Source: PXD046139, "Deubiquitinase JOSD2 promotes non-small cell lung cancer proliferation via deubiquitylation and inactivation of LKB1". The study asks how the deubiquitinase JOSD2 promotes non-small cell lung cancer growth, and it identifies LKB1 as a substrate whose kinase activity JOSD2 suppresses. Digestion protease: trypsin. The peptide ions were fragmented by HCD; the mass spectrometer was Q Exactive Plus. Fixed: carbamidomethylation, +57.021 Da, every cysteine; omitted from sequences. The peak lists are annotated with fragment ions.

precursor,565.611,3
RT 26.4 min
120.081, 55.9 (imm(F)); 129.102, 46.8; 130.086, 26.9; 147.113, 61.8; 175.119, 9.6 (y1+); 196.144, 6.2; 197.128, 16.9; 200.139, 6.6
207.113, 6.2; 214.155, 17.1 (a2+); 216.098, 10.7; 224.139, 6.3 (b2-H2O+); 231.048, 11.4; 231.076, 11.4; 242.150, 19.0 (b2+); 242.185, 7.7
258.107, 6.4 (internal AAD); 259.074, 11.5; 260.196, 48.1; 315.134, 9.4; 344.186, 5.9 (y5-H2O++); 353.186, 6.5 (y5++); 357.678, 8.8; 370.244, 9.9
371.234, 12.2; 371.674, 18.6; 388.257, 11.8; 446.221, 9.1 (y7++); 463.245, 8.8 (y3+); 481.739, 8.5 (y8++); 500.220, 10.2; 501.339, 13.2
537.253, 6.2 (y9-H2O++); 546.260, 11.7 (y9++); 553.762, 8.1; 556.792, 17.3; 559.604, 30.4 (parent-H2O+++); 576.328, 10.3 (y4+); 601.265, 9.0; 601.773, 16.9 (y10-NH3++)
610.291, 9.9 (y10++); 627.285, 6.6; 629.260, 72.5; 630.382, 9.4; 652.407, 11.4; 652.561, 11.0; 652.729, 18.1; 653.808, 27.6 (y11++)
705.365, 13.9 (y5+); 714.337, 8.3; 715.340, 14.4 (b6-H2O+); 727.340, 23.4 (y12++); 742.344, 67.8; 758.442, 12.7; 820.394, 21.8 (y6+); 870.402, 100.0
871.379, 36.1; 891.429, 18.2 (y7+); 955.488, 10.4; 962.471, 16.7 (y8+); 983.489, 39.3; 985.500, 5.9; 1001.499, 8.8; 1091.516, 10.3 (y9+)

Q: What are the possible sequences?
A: QLFSQEAADEICKR (secure, 99%)

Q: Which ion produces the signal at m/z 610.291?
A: What appears at m/z 610.291 is y10++, namely the last 10 residues (QEAADEICKR), charge 2+.

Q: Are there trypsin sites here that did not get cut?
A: The enzyme failed to cut after K13, giving a count of 1.